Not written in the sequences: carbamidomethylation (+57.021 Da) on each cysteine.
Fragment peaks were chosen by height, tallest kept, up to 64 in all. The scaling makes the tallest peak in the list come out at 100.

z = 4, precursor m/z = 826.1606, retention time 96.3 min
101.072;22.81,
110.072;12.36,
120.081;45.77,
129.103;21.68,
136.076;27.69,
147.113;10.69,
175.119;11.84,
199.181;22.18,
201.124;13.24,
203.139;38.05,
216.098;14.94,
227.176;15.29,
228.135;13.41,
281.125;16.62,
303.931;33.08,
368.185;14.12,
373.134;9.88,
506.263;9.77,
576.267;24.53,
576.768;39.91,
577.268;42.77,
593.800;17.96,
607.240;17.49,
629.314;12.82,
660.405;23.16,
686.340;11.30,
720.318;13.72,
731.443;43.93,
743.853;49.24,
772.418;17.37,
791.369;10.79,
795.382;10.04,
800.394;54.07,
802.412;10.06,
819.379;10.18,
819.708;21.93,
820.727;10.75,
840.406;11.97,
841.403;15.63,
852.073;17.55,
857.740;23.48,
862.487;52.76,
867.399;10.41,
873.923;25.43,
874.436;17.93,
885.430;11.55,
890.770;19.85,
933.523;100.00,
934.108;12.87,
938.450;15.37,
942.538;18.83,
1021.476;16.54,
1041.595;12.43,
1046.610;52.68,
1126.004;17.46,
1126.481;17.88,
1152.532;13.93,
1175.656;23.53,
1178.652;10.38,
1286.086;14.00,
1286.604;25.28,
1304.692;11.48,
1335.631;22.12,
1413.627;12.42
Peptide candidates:
1) YGVKPHDIFEANDLFENTNHTQVQSTLLA, 90%
Modifications: none; Chemical formula: C147H221N39O48; Calculated monoisotopic mass: 3300.6051 Da; Precursor mass error: +2.5 ppm; Matched intensity: 34%; Bonds covered: 10 of 28; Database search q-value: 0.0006; Source protein: Calponin-1 (Cnn1, Q08091); Taxon: Mus musculus; Measured neutral mass: 3300.613 Da; Specificity: one end was not made by the enzyme; Order not shown by the fragments: Y1-E10, N17-Q22, Q24-L27, L28-A29
What each peak is:
800.394 → b14^2
743.853 → b13^2
120.081 → F immonium
731.443 → y7
203.139 → y2
136.076 → Y immonium
873.923 → b15^2
857.740 → b22^3
101.072 → Q immonium
1335.631 → b23^2
890.770 → b23^3
942.538 → y9-H2O
593.800 → b10^2
938.450 → b16^2
1286.086 → b22^2
629.314 → b11^2
110.072 → H immonium
686.340 → b12^2

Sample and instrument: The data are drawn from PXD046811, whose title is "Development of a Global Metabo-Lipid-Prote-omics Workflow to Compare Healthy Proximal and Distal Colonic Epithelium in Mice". Sample from Mus musculus. Conditions of this sample: genotype: wild type; health: healthy. Enzyme: trypsin. Run on Q Exactive HF-X, fragmented with HCD.